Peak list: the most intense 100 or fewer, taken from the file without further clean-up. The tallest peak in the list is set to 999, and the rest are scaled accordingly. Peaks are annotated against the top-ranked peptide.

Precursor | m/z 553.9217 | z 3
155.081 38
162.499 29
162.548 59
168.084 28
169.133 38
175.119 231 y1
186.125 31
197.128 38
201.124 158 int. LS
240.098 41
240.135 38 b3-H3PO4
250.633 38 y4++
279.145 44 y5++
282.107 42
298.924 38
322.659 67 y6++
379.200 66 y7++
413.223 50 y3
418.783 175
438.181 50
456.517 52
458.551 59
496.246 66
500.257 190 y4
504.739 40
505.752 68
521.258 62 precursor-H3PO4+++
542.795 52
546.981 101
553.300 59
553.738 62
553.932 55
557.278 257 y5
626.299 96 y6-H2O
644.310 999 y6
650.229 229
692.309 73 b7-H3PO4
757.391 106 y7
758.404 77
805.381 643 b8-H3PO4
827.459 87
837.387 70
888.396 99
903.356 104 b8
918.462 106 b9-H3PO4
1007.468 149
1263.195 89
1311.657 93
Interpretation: GLS(ph)EHDALLSGSTHR [secure]
Modified residues: phosphorylation on S3; Explained intensity: 61%; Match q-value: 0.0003; From protein: Voltage-dependent N-type calcium channel subunit alpha (LOC113038792, A0A6P6IY67); Location: 2016-2030; Order not fixed by the main ion series: G1-L8, T13-H14

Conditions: Organism of origin: Carassius carassius. The sample: material: brain; extract: phosphopeptides (TiO2 enrichment). Enzymatic digestion was performed using trypsin. Source instrument: Q Exactive.